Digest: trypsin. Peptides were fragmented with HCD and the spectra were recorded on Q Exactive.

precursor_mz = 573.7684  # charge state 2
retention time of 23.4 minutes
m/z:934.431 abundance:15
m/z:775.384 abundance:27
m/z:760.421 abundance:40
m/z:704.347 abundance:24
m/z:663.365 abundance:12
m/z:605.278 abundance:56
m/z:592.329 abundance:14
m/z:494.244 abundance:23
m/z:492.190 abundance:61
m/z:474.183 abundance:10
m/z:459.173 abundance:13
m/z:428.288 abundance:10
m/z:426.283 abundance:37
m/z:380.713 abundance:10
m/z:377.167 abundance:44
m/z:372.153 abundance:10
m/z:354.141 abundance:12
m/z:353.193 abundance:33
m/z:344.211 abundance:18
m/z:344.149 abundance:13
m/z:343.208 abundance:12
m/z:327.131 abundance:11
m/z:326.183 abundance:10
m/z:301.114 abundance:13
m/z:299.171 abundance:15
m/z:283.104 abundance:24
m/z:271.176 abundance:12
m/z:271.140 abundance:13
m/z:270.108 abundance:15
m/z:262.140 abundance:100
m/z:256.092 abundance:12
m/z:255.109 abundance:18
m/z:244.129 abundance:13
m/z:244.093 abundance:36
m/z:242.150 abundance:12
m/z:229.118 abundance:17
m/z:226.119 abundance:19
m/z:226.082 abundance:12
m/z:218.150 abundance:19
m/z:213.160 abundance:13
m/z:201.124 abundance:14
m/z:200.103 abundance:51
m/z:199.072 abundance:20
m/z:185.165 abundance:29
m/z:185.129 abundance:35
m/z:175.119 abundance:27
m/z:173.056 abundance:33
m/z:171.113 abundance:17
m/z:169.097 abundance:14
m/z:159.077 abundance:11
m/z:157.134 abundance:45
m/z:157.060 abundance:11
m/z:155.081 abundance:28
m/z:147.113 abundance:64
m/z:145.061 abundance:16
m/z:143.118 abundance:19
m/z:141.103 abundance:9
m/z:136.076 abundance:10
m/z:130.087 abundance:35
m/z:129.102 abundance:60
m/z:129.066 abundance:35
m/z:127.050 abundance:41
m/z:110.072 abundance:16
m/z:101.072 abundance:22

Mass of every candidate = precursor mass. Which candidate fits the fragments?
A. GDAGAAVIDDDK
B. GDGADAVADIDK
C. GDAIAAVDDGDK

Option A, GDAGAAVIDDDK. For the b and y ions, the match counts are 11 for A, 4 for B and 4 for C.

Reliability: 0.99
Annotated peaks:
129.102 → y1-H2O
130.087 → y1-NH3
145.061 → a2
147.113 → y1
173.056 → b2
200.103 → int. AGA
226.082 → b3-H2O
242.150 → int. AAV
244.093 → b3
244.129 → y2-H2O
262.140 → y2
271.140 → int. AGAA
283.104 → b4-H2O
299.171 → int. GAAV
301.114 → b4
344.149 → int. IDD
354.141 → b5-H2O
372.153 → b5
377.167 → y3
459.173 → int. IDDD
474.183 → y4-H2O
492.190 → y4
605.278 → y5
704.347 → y6
775.384 → y7